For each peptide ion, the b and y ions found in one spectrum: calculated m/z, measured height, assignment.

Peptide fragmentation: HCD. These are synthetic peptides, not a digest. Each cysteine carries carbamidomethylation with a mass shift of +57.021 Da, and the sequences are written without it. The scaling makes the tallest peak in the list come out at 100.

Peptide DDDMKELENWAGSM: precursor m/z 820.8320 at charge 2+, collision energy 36
150.058 100 [y1]
231.061 23 [b2]
237.090 70 [y2]
294.112 17 [y3]
346.088 76 [b3]
365.149 9 [y4]
477.129 13 [b4]
488.700 2 [b8(2+)]
545.721 3 [b9(2+)]
551.228 6 [y5]
605.224 7 [b5]
638.761 9 [b10(2+)]
665.271 3 [y6]
734.266 26 [b6]
847.350 19 [b7]
976.393 17 [b8]
1090.436 30 [b9]
1164.535 2 [y10]
1276.515 3 [b10]
1347.552 2 [b11]

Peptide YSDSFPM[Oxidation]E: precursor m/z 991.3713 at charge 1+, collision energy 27
295.096 4 [y2]
392.149 100 [y3]
453.162 1 [b4]
539.217 6 [y4]
600.230 2 [b5]

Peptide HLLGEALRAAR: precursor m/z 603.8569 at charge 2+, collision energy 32
175.119 44 [y1]
246.156 1 [y2]
251.150 100 [b2]
317.193 9 [y3]
329.211 1 [y6(2+)]
364.234 13 [b3]
421.256 1 [b4]
422.243 3 [y8(2+)]
473.294 3 [y4]
478.785 14 [y9(2+)]
516.801 4 [b10(2+)]
535.327 26 [y10(2+)]
550.298 10 [b5]
621.336 3 [b6]
657.415 11 [y6]
786.458 4 [y7]
843.480 21 [y8]
890.521 3 [b8]
956.564 47 [y9]
961.558 3 [b9]
1032.595 20 [b10]
1069.648 11 [y10]

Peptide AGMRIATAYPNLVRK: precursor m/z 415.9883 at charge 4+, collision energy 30
129.066 12 [b2]
147.113 13 [y1]
208.607 5 [b4(2+)]
258.187 3 [y4(2+)]
300.668 2 [b6(2+)]
303.214 6 [y2]
315.208 2 [y5(2+)]
351.192 3 [b7(2+)]
363.735 98 [y6(2+)]
402.282 19 [y3]
415.915 3 [y11(3+)]
416.207 19 [b4]
445.266 19 [y7(2+)]
480.785 3 [y8(2+)]
511.629 1 [y13(3+)]
515.366 20 [y4]
529.292 15 [b5]
530.636 3 [y14(3+)]
531.309 8 [y9(2+)]
566.827 3 [y10(2+)]
600.329 9 [b6]
629.409 35 [y5]
630.332 2 [b12(2+)]
701.376 46 [b7]
726.462 100 [y6]
772.413 10 [b8]
889.525 6 [y7]
935.477 3 [b9]
960.562 1 [y8]

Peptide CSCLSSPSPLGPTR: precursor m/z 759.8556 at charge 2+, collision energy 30
175.119 4 [y1]
248.070 17 [b2]
373.219 10 [y3]
408.101 42 [b3]
412.735 1 [y8(2+)]
430.241 18 [y4]
521.185 12 [b4]
608.217 5 [b5]
636.324 3 [y12(2+)]
640.378 22 [y6]
695.249 2 [b6]
727.410 6 [y7]
824.462 100 [y8]
911.495 58 [y9]
998.527 90 [y10]
1111.611 25 [y11]
1146.492 1 [b11]
1271.641 14 [y12]